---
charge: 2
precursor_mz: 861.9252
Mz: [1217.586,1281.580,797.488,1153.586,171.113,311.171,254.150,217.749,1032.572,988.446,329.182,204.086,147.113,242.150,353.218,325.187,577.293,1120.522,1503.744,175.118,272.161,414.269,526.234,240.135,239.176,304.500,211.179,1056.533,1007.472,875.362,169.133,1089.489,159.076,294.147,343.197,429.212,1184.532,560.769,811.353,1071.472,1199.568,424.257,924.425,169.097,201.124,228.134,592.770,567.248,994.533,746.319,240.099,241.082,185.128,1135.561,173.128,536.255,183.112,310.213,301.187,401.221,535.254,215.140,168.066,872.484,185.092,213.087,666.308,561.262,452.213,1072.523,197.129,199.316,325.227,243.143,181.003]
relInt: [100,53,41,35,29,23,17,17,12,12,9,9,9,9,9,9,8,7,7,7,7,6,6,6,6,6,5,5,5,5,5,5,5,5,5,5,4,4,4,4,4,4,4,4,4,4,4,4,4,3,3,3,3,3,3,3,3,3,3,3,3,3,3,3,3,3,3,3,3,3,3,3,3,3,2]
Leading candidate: AVASLPPEQM[+15.9949]FELM[+15.9949]K - 99%
Formula: C76H123N17O24S2
Share of listed intensity explained: 45%
Bond coverage: 7 of 14
Neutral mass: 1721.836 Da
Order not fixed by the main ion series: A1-V2, P7-L13
Peak identities:
147.113 → y1
294.147 → y2
1184.532 → y9
592.770 → y9²⁺
1281.580 → y10
171.113 → b2
242.150 → b3
329.182 → b4
666.308 → y5-NH3
560.769 → y9-CH4SO²⁺
1217.586 → y10-CH4SO
311.171 → b4-H2O
424.257 → b5-H2O
301.187 → a4
254.150 → int. ASL-H2O
272.161 → int. ASL
452.213 → int. PPEQ
746.319 → int. PPEQM[+15.9949]F

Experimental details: Sampled organism(s): Homo sapiens. Sample conditions: material: cells; extract: streptavidin pull-down of biotinylated proteins. The proteins had been digested by trypsin. Spectrometer: Q Exactive HF. Fragment m/z values are singly charged equivalents where a charge could be assigned, and as recorded otherwise.